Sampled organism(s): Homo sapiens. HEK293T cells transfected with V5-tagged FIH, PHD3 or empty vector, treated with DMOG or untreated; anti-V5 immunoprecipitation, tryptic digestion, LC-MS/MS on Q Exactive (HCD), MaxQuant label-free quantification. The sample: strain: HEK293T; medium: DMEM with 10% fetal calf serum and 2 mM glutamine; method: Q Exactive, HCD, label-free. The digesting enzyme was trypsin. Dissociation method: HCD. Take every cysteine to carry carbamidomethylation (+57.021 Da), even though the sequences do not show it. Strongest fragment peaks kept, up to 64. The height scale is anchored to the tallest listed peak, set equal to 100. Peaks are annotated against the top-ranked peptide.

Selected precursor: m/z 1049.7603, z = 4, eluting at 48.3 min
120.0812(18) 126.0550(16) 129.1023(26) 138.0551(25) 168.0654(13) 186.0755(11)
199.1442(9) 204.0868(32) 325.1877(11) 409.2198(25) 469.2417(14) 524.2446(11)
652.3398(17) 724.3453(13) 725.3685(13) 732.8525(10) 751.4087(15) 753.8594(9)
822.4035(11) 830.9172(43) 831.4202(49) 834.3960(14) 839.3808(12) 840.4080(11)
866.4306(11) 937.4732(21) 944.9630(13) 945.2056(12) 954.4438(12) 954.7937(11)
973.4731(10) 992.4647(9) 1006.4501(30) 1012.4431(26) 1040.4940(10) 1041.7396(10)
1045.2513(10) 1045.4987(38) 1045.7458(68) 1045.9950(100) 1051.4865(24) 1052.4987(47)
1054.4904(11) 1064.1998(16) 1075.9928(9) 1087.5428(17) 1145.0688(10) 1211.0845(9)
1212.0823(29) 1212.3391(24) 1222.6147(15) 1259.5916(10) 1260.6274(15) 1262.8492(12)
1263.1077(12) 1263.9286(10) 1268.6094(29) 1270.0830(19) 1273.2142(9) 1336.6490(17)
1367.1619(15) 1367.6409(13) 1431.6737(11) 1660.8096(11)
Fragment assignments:
  1045.9950 precursor-NH3⁴⁺ 13C2
  1045.7458 precursor-NH3⁴⁺ 13C
  831.4202 y15²⁺ 13C
  1052.4987 y9
  830.9172 y15²⁺
  1045.4987 precursor-NH3⁴⁺
  1006.4501 b10
  1268.6094 b24²⁺
  409.2198 y3
  937.4732 y8
  120.0812 imm. F
  652.3398 y5
  1336.6490 y12
  1087.5428 y20²⁺
  1064.1998 y29³⁺
  751.4087 y6
  1222.6147 y11
  834.3960 b8
  469.2417 y8²⁺
  725.3685 y20³⁺
  724.3453 y13-NH3²⁺
  954.4438 b18²⁺
  839.3808 b16²⁺
  866.4306 y7
  1660.8096 y15
  840.4080 y23³⁺
  822.4035 y15-NH3²⁺
  325.1877 int(PVQ)
  524.2446 y4
  1145.0688 y21²⁺
  1259.5916 b24-H2O²⁺
  1045.2513 precursor-H2O⁴⁺
  732.8525 y13²⁺
  973.4731 y36⁴⁺
  1075.9928 b20²⁺
Peptide call: GTFDGDKLGDLKEEGDVMDKTNGLPVQNGIDADVKDFSR (confidence 0.90)
Chemical formula: C178H283N49O66S; Monoisotopic mass: 4195.0015 Da; Error: +2.5 ppm; Share of listed intensity explained: 63%; Protein match: Pumilio homolog 1 (PUM1, Q14671)